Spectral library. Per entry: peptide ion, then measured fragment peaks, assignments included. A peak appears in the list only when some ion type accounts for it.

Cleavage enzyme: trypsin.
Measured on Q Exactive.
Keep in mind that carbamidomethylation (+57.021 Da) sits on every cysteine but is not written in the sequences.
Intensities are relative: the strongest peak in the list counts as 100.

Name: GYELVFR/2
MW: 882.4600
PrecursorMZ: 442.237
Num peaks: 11
72.081 24 V immonium
86.097 100 L/I immonium
120.081 34 F immonium
136.076 34 Y immonium
175.119 14 y1
193.098 49 a2
221.092 5 b2
322.185 4 y2
421.254 8 y3
534.339 5 y4
663.380 19 y5
Reliability: confident